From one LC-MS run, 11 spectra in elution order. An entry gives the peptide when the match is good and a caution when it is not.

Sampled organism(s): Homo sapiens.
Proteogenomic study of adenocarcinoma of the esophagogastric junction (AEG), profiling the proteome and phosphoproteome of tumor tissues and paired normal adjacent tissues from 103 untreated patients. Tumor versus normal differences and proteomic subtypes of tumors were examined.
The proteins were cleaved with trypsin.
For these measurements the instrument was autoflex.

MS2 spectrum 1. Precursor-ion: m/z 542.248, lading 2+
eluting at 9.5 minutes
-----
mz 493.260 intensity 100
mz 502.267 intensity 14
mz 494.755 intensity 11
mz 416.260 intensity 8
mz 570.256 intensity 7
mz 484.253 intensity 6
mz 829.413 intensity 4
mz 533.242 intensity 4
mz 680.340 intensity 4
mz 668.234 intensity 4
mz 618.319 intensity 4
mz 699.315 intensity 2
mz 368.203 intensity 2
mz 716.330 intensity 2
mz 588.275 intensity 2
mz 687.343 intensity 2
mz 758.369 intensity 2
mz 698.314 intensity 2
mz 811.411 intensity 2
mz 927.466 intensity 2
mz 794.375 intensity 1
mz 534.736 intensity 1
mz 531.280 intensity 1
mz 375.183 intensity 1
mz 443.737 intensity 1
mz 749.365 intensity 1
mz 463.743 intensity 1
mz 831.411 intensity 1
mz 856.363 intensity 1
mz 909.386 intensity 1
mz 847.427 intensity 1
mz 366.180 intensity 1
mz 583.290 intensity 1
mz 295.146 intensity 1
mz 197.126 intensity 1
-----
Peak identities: y3 +QLR (416.260), y4 +D (531.280), y5 +S (618.319), y7 +AS[+79.9663] (856.363), b6 (668.234), b8 +QL (909.386), y6-98 (687.343), y7-98 (758.369), y8-98 (829.413), b4-98 (368.203), b6-98 (570.256), b7-98 (698.314), b8-98 (811.411), p-98^2 (493.260), p-18^2 (533.242)
Peptide: RAAS[+79.9663]SDQLR (95%)
Protein's organism: Homo sapiens | Observed mass: 1082.481 Da

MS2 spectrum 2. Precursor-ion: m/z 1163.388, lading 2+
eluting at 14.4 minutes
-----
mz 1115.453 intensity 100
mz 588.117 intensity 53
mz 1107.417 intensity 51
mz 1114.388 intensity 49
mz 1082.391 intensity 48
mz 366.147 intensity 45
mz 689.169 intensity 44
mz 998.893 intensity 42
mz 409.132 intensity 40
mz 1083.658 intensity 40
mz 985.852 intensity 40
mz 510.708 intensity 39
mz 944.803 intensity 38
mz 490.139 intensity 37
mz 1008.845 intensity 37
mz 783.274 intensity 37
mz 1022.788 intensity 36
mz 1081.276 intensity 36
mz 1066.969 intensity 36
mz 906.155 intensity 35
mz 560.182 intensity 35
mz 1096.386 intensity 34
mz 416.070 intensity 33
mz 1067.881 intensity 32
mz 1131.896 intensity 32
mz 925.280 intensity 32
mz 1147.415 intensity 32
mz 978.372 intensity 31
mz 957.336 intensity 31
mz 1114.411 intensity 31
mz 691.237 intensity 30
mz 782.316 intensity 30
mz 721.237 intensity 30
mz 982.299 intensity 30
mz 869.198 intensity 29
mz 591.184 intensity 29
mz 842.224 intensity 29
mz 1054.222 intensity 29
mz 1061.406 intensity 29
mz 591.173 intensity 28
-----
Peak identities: y3 +DS[+79.9663]D (416.070), y5 +GD (588.117), y6 +T (689.169), b5 (560.182), y5-98 (490.139), y6-98 (591.184), p-98^2 (1114.411)
Peptide: EEGEDSM[+15.9949]AQEEKEETGDDS[+79.9663]D (40%); else EEGEDS[+79.9663]M[+15.9949]AQEEKEETGDDSD (15%); else other (45%)
Observed mass: 2324.761 Da

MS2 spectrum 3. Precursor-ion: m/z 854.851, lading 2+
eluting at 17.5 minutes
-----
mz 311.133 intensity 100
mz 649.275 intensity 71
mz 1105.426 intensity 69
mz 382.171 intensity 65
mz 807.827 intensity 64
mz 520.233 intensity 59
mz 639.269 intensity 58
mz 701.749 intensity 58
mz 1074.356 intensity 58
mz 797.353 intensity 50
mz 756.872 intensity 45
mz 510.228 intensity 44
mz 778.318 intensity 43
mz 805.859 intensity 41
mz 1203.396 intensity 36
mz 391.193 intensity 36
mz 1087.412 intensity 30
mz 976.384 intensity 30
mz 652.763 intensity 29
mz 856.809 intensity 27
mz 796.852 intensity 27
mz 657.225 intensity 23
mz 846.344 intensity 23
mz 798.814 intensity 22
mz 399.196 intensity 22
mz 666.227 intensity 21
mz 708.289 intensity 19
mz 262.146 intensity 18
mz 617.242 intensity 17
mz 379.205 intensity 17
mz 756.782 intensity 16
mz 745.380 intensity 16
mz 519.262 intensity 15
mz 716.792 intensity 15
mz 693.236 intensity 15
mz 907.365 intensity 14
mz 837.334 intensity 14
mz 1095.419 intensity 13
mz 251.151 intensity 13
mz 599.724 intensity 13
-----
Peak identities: b2 +LH (251.151), b3 +Q (379.205), b5 +S[+79.9663]A (617.242), y12-17^2 (657.225), b5-98 (519.262), p-98^2 (805.859), p-17^2 (846.344)
Peptide: LHQS[+79.9663]ASSSTSS[+79.9663]LSTR (10%); else LHQS[+79.9663]ASSSTSSLS[+79.9663]TR (10%); else LHQS[+79.9663]ASSSTS[+79.9663]SLSTR (10%); else LHQS[+79.9663]ASSS[+79.9663]TSSLSTR (10%); else other (60%)
Observed mass: 1707.687 Da

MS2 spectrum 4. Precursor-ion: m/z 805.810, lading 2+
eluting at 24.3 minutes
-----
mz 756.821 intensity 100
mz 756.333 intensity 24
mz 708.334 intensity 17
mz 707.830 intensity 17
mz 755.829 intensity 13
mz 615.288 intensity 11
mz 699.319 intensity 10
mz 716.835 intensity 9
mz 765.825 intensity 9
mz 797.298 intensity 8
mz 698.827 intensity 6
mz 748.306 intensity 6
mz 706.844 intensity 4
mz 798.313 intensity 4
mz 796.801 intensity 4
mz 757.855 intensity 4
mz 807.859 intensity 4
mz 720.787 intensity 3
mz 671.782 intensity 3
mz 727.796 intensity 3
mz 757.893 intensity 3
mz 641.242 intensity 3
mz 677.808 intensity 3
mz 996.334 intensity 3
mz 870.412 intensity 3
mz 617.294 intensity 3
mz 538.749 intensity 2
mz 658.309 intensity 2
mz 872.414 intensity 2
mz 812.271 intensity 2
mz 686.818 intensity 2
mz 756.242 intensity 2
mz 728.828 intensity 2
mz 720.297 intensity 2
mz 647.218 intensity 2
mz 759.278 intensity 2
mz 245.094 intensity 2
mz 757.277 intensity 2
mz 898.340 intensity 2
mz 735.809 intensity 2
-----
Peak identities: y4 (615.288), b7 (996.334), b7-98 (898.340), p-98^2 (756.821), p-18^2 (796.801), p-17^2 (797.298)
Peptide: S[+79.9663]RSRS[+79.9663]FDYNYR (20%); else S[+79.9663]RS[+79.9663]RSFDYNYR (20%); else SRS[+79.9663]RS[+79.9663]FDYNYR (15%); else other (45%)
Observed mass: 1609.605 Da

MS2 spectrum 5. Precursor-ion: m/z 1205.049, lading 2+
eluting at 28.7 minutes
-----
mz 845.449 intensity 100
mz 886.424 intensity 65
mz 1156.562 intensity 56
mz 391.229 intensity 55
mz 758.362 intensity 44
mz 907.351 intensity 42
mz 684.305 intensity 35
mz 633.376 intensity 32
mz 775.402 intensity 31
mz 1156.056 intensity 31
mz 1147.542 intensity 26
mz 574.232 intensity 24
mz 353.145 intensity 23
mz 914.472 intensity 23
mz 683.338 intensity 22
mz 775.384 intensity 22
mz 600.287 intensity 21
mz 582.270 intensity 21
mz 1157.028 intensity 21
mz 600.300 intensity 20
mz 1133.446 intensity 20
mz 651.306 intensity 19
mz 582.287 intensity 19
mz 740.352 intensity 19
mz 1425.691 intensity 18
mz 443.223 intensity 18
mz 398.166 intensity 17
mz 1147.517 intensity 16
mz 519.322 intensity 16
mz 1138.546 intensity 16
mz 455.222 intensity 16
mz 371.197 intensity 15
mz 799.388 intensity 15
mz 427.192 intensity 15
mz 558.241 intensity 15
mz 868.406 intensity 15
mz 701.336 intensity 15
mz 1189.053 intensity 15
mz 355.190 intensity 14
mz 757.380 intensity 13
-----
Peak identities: y3 +PFK (391.229), y4 +K (519.322), y5 +N (633.376), y7 +PD (845.449), b6 (600.300), b7 +T (701.336), b8 +G (758.362), b9 +Q (886.424), y8-98 (914.472), y13-98 (1425.691), b6-18 (582.287), b7-18 (683.338), b7-17 (684.305), b8-18 (740.352), b9-18 (868.406), p-98^2 (1156.056), internal-PDNK (455.222), p-98^2 isotope (1156.562)
Peptide: ALQESATGQPEPTSS[+79.9663]PDNKPFK (80%); else other (20%)
Observed mass: 2408.083 Da

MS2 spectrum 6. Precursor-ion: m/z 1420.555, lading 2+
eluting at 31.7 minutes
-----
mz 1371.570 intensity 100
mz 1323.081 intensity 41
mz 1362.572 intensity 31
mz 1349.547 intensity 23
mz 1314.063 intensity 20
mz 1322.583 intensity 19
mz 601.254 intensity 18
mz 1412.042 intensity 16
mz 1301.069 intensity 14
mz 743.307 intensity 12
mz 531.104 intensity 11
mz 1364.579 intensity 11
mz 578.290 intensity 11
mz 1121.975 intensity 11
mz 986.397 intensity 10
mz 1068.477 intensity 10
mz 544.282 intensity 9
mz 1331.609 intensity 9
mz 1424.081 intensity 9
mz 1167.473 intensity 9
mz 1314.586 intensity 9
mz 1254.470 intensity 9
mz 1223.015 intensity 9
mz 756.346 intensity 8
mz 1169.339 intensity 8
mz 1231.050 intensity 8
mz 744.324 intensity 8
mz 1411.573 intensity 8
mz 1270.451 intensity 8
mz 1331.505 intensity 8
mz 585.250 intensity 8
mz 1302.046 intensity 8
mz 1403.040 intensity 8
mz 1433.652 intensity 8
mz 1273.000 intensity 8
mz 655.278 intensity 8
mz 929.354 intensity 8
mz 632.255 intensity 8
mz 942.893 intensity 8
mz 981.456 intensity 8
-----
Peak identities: b6 (601.254), b8 +AA (743.307), b10 +DQ (986.397), b13 +ESE (1331.505), y8-98 (981.456), y9-98 (1068.477), y16-98^2 (942.893), y20-98^2 (1121.975), p-98^2 (1371.570), p-18^2 (1411.573), p-17^2 (1412.042), internal-PDEATA (585.250)
Peptide: SPDEATAADQESEDDLSAS[+79.9663]RTS[+79.9663]LER (20%); else SPDEATAADQES[+79.9663]EDDLSASRTS[+79.9663]LER (10%); else SPDEATAADQES[+79.9663]EDDLSAS[+79.9663]RTSLER (10%); else SPDEATAADQESEDDLSAS[+79.9663]RT[+79.9663]SLER (10%); else other (50%)
Observed mass: 2839.095 Da

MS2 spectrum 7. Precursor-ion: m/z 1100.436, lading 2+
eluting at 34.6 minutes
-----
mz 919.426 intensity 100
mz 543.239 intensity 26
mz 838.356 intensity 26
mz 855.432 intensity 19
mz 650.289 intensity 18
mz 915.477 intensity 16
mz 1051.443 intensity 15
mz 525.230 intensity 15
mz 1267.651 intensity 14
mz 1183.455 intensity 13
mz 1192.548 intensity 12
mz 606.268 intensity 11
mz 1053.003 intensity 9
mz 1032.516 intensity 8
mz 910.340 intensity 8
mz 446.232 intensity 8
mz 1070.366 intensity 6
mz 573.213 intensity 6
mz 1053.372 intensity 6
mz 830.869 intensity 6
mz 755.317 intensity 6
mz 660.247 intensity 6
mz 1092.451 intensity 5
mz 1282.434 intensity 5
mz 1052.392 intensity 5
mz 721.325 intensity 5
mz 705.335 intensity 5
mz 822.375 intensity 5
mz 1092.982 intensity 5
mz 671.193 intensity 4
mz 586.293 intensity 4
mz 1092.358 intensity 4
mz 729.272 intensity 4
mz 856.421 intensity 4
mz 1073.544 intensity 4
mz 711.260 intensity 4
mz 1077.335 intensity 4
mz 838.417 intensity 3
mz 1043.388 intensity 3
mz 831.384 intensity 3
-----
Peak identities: y4 (446.232), y6 +GM[+15.9949] (650.289), y7 +A (721.325), y8 +T (822.375), y9 +P (919.426), y10 +I (1032.516), y11 +C[+57.0215] (1192.548), b6 (671.193), y6-64 (586.293), y9-64 (855.432), b6-98 (573.213), b7-98 (660.247), b9-98 (910.340), b10-98 (1070.366), b11-98 (1183.455), p-98^2 (1051.443)
Peptide: TAS[+79.9663]DTDSSYC[+57.0215]IPTAGM[+15.9949]SPSR (30%); else T[+79.9663]ASDTDSSYC[+57.0215]IPTAGM[+15.9949]SPSR (20%); else TASDT[+79.9663]DSSYC[+57.0215]IPTAGM[+15.9949]SPSR (15%); else TASDTDS[+79.9663]SYC[+57.0215]IPTAGM[+15.9949]SPSR (15%); else other (20%)
Protein's organism: Homo sapiens | Observed mass: 2198.857 Da

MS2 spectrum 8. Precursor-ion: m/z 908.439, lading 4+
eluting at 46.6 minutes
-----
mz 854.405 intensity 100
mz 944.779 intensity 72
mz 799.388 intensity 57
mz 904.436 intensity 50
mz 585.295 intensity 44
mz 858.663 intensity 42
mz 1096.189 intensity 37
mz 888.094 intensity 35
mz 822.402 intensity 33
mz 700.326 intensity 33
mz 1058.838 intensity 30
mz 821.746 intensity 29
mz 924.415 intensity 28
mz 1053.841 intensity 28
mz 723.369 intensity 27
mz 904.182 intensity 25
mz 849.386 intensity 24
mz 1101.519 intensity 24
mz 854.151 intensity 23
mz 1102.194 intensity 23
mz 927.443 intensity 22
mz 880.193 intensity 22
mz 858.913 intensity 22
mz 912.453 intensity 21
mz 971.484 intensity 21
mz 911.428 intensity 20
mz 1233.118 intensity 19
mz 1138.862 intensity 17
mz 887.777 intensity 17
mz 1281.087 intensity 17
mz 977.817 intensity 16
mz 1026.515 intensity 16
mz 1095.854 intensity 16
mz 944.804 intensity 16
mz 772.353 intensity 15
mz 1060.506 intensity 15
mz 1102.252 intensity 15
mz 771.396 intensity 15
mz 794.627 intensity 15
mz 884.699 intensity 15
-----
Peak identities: y24^2 (1281.087), y24^3 (854.405), y27^3 +TAV (944.779), y28^3 +V (977.817), y30^3 +QD (1058.838), y31^3 +Q (1101.519), b5 (585.295), b6 +D (700.326), b7 +V (799.388), b9 +TA (971.484), y20-17^2 (1026.515), a7 (771.396), p-17^4 (904.182), p-17^4 isotope (904.436)
Peptide: SLQQQDVTAVPMS[+79.9663]PSSHSPEGRPPPLLPGGPVC[+57.0215]K (25%); else SLQQQDVTAVPMSPSSHS[+79.9663]PEGRPPPLLPGGPVC[+57.0215]K (15%); else SLQQQDVTAVPMSPS[+79.9663]SHSPEGRPPPLLPGGPVC[+57.0215]K (5%); else other (55%)
Observed mass: 3629.727 Da

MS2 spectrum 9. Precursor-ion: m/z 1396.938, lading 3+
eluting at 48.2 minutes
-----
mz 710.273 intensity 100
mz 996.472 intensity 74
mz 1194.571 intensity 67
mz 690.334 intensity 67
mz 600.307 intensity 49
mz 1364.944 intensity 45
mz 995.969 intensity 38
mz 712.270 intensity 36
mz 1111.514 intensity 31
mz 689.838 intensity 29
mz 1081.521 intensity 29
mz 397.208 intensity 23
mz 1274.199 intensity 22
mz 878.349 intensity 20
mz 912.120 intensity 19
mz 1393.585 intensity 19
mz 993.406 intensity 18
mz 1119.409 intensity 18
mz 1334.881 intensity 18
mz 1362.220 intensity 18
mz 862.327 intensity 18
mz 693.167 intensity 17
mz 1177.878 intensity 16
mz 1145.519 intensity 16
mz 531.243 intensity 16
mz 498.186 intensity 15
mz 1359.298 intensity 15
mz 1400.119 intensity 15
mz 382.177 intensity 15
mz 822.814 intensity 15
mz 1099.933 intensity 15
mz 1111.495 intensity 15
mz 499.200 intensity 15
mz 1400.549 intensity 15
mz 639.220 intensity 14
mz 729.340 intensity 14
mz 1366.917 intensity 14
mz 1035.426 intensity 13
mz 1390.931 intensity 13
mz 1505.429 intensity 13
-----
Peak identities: y5 (600.307), y10 (1111.514), y13^2 +PGL (689.838), y19^2 (995.969), b5 (498.186), b7 +PD (710.273), b9 +PA (878.349), b21^2 (1099.933), p-18^3 (1390.931), internal-PEAV (397.208), y19^2 isotope (996.472)
Peptide: HDSSAPDPAPDS[+79.9663]ADEVMPEAVPEVASEPGLESASHPNVDR (60%); else other (40%)
Observed mass: 4187.792 Da

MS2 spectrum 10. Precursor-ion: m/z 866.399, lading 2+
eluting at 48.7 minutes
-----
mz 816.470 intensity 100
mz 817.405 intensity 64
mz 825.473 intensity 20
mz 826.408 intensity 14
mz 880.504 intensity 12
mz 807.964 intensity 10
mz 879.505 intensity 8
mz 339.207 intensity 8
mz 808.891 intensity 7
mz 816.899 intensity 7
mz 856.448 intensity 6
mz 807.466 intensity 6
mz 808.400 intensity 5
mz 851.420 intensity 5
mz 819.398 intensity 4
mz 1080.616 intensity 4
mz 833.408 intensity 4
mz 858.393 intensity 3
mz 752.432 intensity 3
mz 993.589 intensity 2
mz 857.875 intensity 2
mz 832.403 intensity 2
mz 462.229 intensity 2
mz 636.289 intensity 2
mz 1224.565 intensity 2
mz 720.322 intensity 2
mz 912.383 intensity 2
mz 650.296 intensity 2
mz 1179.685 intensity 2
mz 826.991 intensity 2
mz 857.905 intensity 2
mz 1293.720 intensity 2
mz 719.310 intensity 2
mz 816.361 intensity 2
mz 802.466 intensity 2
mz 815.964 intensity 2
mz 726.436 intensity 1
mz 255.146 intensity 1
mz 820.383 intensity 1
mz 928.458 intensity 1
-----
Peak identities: y4 (462.229), y7 +NLM (820.383), y10 +QFE (1224.565), b5 (636.289), b7 +FE (912.383), b8-98 (928.458), p-98^2 (817.405), p-17^2 (857.875)
Peptide: RLS[+79.9663]AQFENLMAESR (90%)
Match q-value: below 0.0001 | Protein's organism: Homo sapiens | Observed mass: 1730.783 Da

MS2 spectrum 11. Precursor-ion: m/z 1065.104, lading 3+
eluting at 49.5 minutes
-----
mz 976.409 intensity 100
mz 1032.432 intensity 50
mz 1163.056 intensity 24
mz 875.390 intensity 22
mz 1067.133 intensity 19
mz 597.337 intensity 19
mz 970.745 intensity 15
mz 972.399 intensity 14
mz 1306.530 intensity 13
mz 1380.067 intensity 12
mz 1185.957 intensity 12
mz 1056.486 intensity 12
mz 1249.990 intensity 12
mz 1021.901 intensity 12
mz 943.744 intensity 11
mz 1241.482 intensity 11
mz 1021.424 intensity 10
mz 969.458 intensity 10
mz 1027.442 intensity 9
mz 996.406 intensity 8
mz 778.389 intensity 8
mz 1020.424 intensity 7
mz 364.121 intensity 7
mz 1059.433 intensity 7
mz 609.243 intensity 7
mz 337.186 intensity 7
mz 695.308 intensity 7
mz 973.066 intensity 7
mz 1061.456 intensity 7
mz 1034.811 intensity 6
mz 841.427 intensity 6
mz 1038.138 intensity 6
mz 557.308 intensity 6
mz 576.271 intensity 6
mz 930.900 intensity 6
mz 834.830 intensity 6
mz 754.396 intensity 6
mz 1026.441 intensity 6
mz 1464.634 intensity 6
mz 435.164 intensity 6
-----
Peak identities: y8 (969.458), y9 +S (1056.486), y20^2 (1185.957), y21^2 +Q (1249.990), y22^2 +L (1306.530), y23^2 +F (1380.067), y25^3 +PA (976.409), b3 +S[+79.9663]VP (364.121), b4 +A (435.164), b6 +FL (695.308), y21-17^2 (1241.482), y26-98^2 (1464.634), b4-98 (337.186), b6-98 (597.337), b18-98^2 (1020.424), p-98^3 (1032.432), p-17^3 (1059.433), internal-PAFLQ (557.308)
Peptide: S[+79.9663]VPAFLQDES[+79.9663]DDRETDTASESSYQLSR (35%); else S[+79.9663]VPAFLQDESDDRET[+79.9663]DTASESSYQLSR (25%); else S[+79.9663]VPAFLQDESDDRETDT[+79.9663]ASESSYQLSR (20%); else other (20%)
Protein's organism: Homo sapiens | Observed mass: 3192.290 Da